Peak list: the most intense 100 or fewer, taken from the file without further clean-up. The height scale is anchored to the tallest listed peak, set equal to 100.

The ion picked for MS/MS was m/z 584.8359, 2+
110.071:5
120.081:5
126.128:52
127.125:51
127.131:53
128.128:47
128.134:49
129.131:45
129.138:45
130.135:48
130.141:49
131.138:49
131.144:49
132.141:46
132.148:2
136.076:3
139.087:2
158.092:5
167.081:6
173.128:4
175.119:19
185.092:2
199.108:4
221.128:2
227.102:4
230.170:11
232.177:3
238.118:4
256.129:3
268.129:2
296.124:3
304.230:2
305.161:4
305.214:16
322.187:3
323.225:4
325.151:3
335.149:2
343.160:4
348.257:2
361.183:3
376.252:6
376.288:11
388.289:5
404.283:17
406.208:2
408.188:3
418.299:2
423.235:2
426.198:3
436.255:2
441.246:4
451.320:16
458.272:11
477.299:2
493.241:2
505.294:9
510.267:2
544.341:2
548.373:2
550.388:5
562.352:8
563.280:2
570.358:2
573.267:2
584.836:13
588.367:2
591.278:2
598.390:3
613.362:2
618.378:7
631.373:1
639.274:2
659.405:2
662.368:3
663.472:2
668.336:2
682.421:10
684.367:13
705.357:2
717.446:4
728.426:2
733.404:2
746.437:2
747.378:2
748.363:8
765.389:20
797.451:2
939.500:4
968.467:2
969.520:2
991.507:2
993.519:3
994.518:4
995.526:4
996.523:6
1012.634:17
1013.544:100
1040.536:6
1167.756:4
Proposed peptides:
1. [+304.2071]-VPSASTFR [0.99]
Precursor mass error: -0.0 ppm
Matched intensity: 68%
Protein match: BAR/IMD domain-containing adapter protein 2-like 1 (Baiap2l1, Q9DBJ3)
Residues: 457-464
Species: Mus musculus
Observed mass: 1167.657 Da
Stretches of unproven order: none
Annotation: y1 = 175.119 | y2 = 322.187 | y3 = 423.235 | y4 = 510.267 | y6 = 668.336 | y7 = 765.389 | b1 = 404.283 | b3 = 588.367 | b4 = 659.405 | b5 = 746.437 | y1-NH3 = 158.092 | y2-NH3 = 305.161 | y3-NH3 = 406.208 | y4-NH3 = 493.241 | y7-H2O = 747.378 | y7-NH3 = 748.363 | b3-H2O = 570.358 | b5-H2O = 728.426 | a1 = 376.288 | parent++ = 584.836 | int PSA-H2O = 238.118 | int PSA = 256.129 | int PSAS = 343.160 | int PSASTF = 591.278 | Imm-F = 120.081 | cleaved tag = 305.214 | tag reporter = 126.128 | tag reporter = 127.125 | tag reporter = 127.131 | tag reporter = 128.128 | tag reporter = 128.134 | tag reporter = 129.131 | tag reporter = 129.138 | tag reporter = 130.135 | tag reporter = 130.141 | tag reporter = 131.138 | tag reporter = 131.144 | tag reporter = 132.141 | tag reporter = 132.148

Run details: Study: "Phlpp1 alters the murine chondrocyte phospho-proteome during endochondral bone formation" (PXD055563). Species of origin: Mus musculus. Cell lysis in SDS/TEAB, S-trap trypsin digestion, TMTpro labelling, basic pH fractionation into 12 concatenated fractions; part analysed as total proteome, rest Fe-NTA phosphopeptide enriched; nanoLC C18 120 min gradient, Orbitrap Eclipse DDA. Experimental condition: material: chondrocytes; extract: total protein (unenriched); fraction: 06. Digestion was done with trypsin.